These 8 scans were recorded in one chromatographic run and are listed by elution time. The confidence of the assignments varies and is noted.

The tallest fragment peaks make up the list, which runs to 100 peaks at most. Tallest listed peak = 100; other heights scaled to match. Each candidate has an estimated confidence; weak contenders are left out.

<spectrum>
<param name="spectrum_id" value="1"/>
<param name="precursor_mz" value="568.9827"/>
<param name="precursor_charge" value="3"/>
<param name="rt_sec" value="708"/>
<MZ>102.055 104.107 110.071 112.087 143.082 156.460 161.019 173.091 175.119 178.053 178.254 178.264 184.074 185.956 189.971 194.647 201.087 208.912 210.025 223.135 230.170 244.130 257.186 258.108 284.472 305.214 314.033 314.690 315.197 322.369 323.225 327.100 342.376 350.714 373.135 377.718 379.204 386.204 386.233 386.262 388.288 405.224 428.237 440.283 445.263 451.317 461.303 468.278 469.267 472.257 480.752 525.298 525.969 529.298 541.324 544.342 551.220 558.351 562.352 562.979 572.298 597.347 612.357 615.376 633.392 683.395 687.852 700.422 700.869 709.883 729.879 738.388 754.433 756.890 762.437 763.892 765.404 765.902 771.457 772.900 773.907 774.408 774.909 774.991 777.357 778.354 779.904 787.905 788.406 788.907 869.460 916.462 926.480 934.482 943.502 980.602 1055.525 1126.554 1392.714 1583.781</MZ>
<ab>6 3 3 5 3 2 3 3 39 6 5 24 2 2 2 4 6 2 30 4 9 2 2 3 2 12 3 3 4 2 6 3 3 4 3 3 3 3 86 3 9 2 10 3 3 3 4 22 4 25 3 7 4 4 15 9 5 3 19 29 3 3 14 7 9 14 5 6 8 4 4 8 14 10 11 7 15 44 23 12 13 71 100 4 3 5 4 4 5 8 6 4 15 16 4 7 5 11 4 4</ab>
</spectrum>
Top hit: EK(+304.21)AEGDAAALNRR, probability 99%
Mass error: +1.4 ppm | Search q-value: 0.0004
Interpreted peaks: {"y7 2+": 386.23, "y1": 175.12, "prec-H2O 3+": 562.98, "y9 2+": 472.26, "y7": 771.46, "b2": 562.35, "b6": 934.48, "y4-NH3": 541.32, "y9-NH3": 926.48, "y7-NH3": 754.43, "y5-NH3": 612.36, "y6-NH3": 683.40, "intact tag": 305.21, "b4": 762.44, "y11-NH3": 1126.55, "y3-NH3": 428.24, "b3": 633.39, "b2-H2O": 544.34, "b3-H2O": 615.38, "y8-NH3": 869.46, "y6": 700.42, "int. AE": 201.09, "a1": 102.06, "y10-NH3": 1055.53, "imm. R-NH3": 112.09, "b6-H2O": 916.46, "y5 2+": 315.20, "y6 2+": 350.71, "y3 2+": 223.14, "y9": 943.50, "y12 3+": 525.97, "y11 2+": 572.30, "y3": 445.26, "y7-NH3 2+": 377.72, "y4": 558.35, "int. AA": 143.08, "int. AE-CO": 173.09, "int. AEGD": 373.14, "int. AEG": 258.11}

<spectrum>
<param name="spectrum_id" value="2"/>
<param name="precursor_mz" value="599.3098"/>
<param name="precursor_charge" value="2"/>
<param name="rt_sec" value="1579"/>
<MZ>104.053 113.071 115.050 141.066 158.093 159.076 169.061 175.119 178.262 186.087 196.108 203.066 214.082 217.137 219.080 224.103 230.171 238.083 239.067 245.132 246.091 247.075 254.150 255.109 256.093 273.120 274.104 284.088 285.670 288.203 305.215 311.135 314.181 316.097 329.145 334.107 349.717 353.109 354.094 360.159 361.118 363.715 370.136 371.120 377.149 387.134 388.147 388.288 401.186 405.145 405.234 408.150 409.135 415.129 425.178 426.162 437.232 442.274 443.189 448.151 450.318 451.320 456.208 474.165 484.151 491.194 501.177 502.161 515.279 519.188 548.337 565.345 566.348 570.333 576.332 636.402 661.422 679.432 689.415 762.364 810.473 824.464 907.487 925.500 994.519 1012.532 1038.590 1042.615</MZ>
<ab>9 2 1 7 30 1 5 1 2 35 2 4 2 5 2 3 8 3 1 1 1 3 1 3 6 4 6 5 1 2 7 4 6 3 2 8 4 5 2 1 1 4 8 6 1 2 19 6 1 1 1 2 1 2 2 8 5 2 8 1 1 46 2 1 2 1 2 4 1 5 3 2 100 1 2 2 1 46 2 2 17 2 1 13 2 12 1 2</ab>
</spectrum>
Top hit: NASDMIDK(+304.21), probability 99%
Mass error: +1.6 ppm | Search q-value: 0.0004
Interpreted peaks: {"y2": 566.35, "y3": 679.43, "y1": 451.32, "b2": 186.09, "a2": 158.09, "b4": 388.15, "y4": 810.47, "y5": 925.50, "y6": 1012.53, "imm. M": 104.05, "int. SDM": 334.11, "b4-H2O": 370.14, "int. AS-H2O": 141.07, "intact tag": 305.22, "int. ASD": 274.10, "b3-NH3": 256.09, "b4-NH3": 371.12, "b2-NH3": 169.06, "b5": 519.19, "int. MI-CO": 217.14, "b5-NH3": 502.16, "int. SD": 203.07, "b3": 273.12, "b3-H2O": 255.11, "int. SDM-H2O": 316.10, "int. DM": 247.08, "y2-H2O": 548.34, "int. DM-CO": 219.08, "b5-H2O": 501.18, "y6-H2O": 994.52, "a5": 491.19, "int. DMI": 360.16, "int. AS": 159.08, "int. ASDM": 405.15, "y3-H2O": 661.42, "y5-H2O": 907.49, "int. MI": 245.13}

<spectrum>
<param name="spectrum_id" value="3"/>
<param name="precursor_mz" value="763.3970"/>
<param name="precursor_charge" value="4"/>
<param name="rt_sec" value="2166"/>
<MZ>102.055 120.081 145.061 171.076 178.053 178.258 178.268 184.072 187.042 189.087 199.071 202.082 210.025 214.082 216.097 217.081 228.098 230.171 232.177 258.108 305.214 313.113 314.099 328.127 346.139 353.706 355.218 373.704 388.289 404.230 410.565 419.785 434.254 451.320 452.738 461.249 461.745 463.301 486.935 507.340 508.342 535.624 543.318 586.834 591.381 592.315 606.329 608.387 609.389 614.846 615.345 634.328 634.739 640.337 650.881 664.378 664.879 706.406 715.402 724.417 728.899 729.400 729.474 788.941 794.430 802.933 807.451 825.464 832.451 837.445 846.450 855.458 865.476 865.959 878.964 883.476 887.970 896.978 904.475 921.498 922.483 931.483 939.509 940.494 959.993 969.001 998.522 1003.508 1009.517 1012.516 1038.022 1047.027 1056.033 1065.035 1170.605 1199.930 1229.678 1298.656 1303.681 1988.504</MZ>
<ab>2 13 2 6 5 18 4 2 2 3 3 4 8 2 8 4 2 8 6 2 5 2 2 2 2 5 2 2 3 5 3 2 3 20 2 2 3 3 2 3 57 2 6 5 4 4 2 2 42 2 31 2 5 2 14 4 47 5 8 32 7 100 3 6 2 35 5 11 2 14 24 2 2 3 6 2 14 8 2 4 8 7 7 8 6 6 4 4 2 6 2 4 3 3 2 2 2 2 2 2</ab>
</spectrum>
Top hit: (+304.21)-TK(+304.21)SC(+57.02)SGVEFSTSGSSNTDTGK(+304.21) selected as M+1, probability 98%
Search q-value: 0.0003
Interpreted peaks: {"b8 2+": 729.40, "y2": 508.34, "b7 2+": 664.88, "y3": 609.39, "b9 2+": 802.93, "y4": 724.42, "b6 2+": 615.35, "b10 2+": 846.45, "y1": 451.32, "b10-H2O 2+": 837.45, "b11-H2O 2+": 887.97, "imm. F": 120.08, "y5": 825.46, "y6-NH3": 922.48, "b11 2+": 896.98, "b12 2+": 940.49, "int. NT": 216.10, "y6": 939.51, "b12-H2O 2+": 931.48, "b4 2+": 543.32, "int. ST-H2O": 171.08, "b14 2+": 1012.52, "b13-H2O 2+": 959.99, "b13 2+": 969.00, "b5 2+": 586.83, "y4-H2O": 706.41, "intact tag": 305.21, "y5-H2O 2+": 404.23, "y4-H2O 2+": 353.71, "y5-H2O": 807.45, "b14-H2O 2+": 1003.51, "y6-H2O": 921.50, "int. SN": 202.08, "b15-H2O 2+": 1047.03, "y3-H2O": 591.38, "int. TD": 217.08, "int. ST": 189.09, "b3 2+": 463.30, "y6-NH3 2+": 461.75, "int. TD-H2O": 199.07, "b15 2+": 1056.03, "int. SG": 145.06, "imm. E": 102.06, "y7-NH3": 1009.52, "b6": 1229.68, "y6-H2O 2+": 461.25, "b2 2+": 419.79, "int. SN-H2O": 184.07}

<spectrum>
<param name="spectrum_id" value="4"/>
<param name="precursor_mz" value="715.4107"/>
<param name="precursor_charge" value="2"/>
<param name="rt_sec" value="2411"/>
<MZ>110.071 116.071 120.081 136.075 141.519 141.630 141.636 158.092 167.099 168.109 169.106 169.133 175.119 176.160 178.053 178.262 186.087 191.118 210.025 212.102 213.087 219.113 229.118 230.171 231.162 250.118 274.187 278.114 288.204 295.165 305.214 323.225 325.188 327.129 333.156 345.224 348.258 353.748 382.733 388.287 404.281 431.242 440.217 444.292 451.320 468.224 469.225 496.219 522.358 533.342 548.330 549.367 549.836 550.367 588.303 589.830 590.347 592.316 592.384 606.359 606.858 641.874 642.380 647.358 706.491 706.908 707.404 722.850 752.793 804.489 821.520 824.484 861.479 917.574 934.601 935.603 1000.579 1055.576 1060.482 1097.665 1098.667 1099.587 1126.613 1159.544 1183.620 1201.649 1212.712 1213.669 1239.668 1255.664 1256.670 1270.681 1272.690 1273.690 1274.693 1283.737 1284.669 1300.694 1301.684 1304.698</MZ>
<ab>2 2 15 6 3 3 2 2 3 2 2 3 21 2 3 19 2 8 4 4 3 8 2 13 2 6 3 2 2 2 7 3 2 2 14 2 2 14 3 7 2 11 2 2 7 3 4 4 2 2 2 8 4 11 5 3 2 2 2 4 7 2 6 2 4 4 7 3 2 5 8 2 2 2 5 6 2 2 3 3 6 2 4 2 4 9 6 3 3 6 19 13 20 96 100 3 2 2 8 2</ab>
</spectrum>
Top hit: FANYIDK(+304.21)VR, probability 99%
Mass error: +1.3 ppm | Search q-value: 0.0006
Interpreted peaks: {"y1": 175.12, "imm. F": 120.08, "b3": 333.16, "a2": 191.12, "b2": 219.11, "y4": 821.52, "intact tag": 305.21, "imm. Y": 136.08, "y4-NH3": 804.49, "y5": 934.60, "b4": 496.22, "y3": 706.49, "y7 2+": 606.36, "y2": 274.19, "a4": 468.22, "y6": 1097.67, "y8 2+": 641.87, "y5-NH3": 917.57, "y1-NH3": 158.09}

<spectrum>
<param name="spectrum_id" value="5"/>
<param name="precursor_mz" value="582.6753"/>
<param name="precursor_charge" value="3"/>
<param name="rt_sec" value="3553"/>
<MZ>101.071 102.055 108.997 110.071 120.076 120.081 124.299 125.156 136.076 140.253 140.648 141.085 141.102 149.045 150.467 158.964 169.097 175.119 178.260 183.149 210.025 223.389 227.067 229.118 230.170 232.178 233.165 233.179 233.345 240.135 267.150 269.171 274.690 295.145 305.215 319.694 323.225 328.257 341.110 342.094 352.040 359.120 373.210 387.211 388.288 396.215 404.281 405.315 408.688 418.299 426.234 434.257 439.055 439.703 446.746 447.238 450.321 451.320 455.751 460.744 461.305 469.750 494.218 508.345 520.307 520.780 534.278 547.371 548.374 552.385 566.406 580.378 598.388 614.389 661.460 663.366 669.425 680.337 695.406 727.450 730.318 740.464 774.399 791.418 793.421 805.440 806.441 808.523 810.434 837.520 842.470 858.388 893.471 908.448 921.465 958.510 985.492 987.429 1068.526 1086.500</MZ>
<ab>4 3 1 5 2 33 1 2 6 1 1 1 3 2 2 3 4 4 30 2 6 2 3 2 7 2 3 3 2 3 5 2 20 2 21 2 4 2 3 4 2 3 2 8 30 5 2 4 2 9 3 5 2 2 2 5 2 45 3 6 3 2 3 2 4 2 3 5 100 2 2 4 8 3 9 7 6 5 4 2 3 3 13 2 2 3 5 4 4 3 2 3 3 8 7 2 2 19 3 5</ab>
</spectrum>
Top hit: QDDK(+304.21)FFLPK(+304.21), probability 99%
Mass error: +1.8 ppm | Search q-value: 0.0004
Interpreted peaks: {"y2": 548.37, "y1": 451.32, "imm. F": 120.08, "intact tag": 305.22, "y2 2+": 274.69, "b4-NH3": 774.40, "y3": 661.46, "b4-H2O 2+": 387.21, "b5-NH3": 921.47, "int. DDK(+304.21)": 663.37, "b5-H2O 2+": 460.74, "int. FF-CO": 267.15, "b4 2+": 396.22, "int. DDK(+304.21)F": 810.43, "y4": 808.52, "b3-NH3": 342.09, "a1": 101.07, "int. K(+304.21)F": 580.38, "int. DK(+304.21)F": 695.41, "b3": 359.12, "b3-H2O": 341.11, "b2-NH3": 227.07, "b6-H2O 2+": 534.28, "b6-NH3": 1068.53, "int. K(+304.21)F-CO": 552.39, "b4": 791.42, "b5 2+": 469.75, "int. K(+304.21)FF": 727.45, "int. DK(+304.21)FF": 842.47, "int. FF": 295.15}

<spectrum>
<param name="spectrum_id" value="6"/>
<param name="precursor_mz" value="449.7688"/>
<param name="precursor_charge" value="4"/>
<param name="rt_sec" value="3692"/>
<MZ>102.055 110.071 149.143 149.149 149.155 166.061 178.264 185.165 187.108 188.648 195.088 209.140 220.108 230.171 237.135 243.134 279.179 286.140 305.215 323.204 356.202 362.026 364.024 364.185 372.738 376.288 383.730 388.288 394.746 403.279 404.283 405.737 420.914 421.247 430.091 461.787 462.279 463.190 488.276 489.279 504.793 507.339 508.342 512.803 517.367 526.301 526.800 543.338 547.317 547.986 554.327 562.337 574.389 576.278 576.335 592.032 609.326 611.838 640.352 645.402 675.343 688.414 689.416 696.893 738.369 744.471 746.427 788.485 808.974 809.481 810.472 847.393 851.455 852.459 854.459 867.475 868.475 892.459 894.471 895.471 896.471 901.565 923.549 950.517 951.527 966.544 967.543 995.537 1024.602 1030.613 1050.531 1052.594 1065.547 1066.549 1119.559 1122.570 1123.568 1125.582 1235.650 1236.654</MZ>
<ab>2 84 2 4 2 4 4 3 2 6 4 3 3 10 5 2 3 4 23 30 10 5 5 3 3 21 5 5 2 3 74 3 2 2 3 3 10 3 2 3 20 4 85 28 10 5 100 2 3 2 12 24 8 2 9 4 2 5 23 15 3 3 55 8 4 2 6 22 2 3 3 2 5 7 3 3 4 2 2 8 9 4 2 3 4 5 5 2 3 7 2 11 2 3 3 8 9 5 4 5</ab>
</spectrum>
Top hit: no peptide assigned

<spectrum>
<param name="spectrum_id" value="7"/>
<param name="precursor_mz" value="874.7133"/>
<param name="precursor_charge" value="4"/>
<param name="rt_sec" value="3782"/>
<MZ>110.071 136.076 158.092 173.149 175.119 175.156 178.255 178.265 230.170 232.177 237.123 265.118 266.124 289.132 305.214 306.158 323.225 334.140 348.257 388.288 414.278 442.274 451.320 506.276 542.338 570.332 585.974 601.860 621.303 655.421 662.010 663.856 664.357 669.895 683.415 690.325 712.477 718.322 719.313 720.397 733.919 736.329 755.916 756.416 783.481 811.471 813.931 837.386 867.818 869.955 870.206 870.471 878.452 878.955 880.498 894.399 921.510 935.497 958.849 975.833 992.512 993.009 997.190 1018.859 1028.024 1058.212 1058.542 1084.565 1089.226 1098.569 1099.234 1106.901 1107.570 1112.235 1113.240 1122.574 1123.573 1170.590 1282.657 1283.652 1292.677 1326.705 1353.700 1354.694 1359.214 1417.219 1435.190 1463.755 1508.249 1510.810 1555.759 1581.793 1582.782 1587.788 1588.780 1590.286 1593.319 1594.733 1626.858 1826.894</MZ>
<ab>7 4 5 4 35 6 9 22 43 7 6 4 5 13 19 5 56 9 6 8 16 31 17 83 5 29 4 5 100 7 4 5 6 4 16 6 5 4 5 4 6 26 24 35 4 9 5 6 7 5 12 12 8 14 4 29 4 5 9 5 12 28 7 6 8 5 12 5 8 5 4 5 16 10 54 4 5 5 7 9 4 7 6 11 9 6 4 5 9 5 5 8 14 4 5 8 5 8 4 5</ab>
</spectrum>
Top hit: no reliable match

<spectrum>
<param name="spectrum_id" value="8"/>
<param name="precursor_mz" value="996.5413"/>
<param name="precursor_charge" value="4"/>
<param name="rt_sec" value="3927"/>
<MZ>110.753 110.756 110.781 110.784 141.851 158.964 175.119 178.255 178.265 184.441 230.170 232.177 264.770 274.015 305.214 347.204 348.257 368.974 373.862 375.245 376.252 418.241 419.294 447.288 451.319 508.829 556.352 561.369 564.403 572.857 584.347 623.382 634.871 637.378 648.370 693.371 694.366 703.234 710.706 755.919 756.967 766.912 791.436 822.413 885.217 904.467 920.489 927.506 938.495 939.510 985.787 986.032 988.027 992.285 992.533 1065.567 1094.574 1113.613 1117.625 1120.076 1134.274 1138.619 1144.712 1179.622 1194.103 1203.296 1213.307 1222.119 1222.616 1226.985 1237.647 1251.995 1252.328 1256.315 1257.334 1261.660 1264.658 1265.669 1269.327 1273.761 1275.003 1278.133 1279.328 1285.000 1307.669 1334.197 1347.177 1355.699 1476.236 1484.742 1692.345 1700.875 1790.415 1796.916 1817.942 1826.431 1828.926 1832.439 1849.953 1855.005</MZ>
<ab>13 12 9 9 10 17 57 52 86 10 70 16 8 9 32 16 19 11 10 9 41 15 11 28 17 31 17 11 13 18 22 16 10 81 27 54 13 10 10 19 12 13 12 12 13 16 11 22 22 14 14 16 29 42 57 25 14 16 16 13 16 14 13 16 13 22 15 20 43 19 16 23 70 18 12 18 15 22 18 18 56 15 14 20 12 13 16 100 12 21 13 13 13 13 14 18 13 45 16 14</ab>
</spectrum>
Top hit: (+304.21)-AAHK(+304.21)QEPGLGFSFELTEQQK(+304.21)EFQATAR with a sodium ion in place of a proton (+21.982 Da); the site is not settled, probability 90%
Interpreted peaks: {"y21 2+": 1355.70, "b6 2+": 637.38, "y1": 175.12, "prec-NH3 4+ iso1": 992.53, "y6": 693.37, "y18 2+ iso1": 1222.62, "prec-NH3 4+": 992.29, "b1": 376.25, "intact tag": 305.21, "b4 2+": 508.83, "b2": 447.29, "b14 2+": 1065.57, "y13 2+": 927.51, "y26 3+": 1203.30, "b3": 584.35, "y18 2+": 1222.12, "y10 2+": 755.92, "a1": 348.26, "b6": 1273.76, "b5 2+": 572.86, "a3": 556.35, "y21-NH3 2+": 1347.18, "y3": 347.20, "y25 3+": 1179.62, "y4": 418.24, "y16 2+": 1120.08, "b5": 1144.71, "y7": 822.41, "a2": 419.29, "b14 3+": 710.71}

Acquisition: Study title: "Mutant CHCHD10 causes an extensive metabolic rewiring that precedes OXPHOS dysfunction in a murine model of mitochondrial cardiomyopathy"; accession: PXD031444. Derived from Mus musculus. Sample details: material: heart. Enzyme: trypsin. Fragment spectra were generated by HCD and measured on Orbitrap Fusion Lumos.